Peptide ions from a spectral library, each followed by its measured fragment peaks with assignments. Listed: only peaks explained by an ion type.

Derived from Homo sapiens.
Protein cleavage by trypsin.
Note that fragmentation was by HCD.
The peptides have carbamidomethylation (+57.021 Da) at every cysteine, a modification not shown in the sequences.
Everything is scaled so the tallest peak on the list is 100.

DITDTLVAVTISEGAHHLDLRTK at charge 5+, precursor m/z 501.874
882.513; 16.0 y7
874.474; 6.7 y16²⁺
838.963; 5.3 y15²⁺
789.424; 42.3 y14²⁺
780.423; 5.5 y14-H2O²⁺
758.393; 3.6 b7
745.462; 9.5 y6
740.392; 5.1 b7-H2O
738.900; 25.9 y13²⁺
682.359; 100.0 y12²⁺
673.352; 8.8 y12-H2O²⁺
659.326; 6.7 b6
641.315; 8.5 b6-H2O
638.841; 10.6 y11²⁺
632.375; 8.8 y5
629.837; 6.5 y11-H2O²⁺
574.322; 25.8 y10²⁺
546.240; 16.4 b5
528.229; 9.9 b5-H2O
526.617; 4.2 y14³⁺
517.347; 36.2 y4
510.290; 11.2 y8²⁺
455.238; 6.7 y12³⁺
445.193; 3.8 b4
441.760; 6.1 y7²⁺
431.214; 4.1 int. ITDT
330.167; 7.7 b3
318.130; 10.1 int. TDT
312.156; 6.4 b3-H2O
300.120; 11.7 int. TDT-H2O
272.160; 7.8 int. AVT
259.177; 6.6 y4²⁺
254.150; 8.9 int. AVT-H2O
229.119; 18.7 b2
217.082; 16.2 int. TD
215.139; 16.7 int. IT
213.160; 5.1 int. LV
201.124; 91.9 a2
189.087; 9.6 int. TD-CO
187.144; 63.3 int. IT-CO
185.165; 5.7 int. LV-CO
171.113; 20.2 int. VA
147.113; 6.4 y1
143.118; 38.8 int. VA-CO
129.103; 8.0 y1-H2O
110.072; 12.7 H immonium
Assignment confidence: 0.99

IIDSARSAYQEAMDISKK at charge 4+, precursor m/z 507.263
1032.502; 4.8 y9-NH3
921.468; 16.5 y8
900.434; 8.5 y16²⁺
842.922; 7.0 y15²⁺
814.444; 5.1 b8
792.428; 23.4 y7
721.390; 28.3 y6
638.312; 5.8 y17³⁺
600.624; 14.2 y16³⁺
590.351; 25.2 y5
475.322; 15.5 y4
396.716; 6.1 y7²⁺
362.239; 18.9 y3
361.198; 5.5 y6²⁺
275.207; 7.1 y2
227.175; 16.6 b2
199.180; 69.4 a2
147.112; 12.4 y1
136.075; 46.9 Y immonium
130.086; 7.5 y1-NH3
129.102; 100.0 y1-H2O
104.053; 20.7 M immonium
102.055; 20.2 E immonium
101.071; 21.1 Q immonium
Assignment confidence: 0.99

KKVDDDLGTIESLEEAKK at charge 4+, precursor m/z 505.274
972.491; 10.9 b9
933.489; 41.6 y8
804.444; 45.9 y7
701.343; 26.1 b6
604.329; 42.7 y5
602.824; 31.7 y11²⁺
593.815; 14.6 y11-H2O²⁺
586.314; 13.9 b5
523.789; 16.9 y9²⁺
486.753; 13.7 b9²⁺
475.284; 19.4 y4
393.721; 16.4 y7-H2O²⁺
351.177; 13.0 b6²⁺
346.244; 16.4 y3
275.207; 12.9 y2
147.113; 52.1 y1
130.086; 25.9 y1-NH3
129.102; 100.0 b2²⁺
102.055; 29.3 E immonium
Assignment confidence: 0.99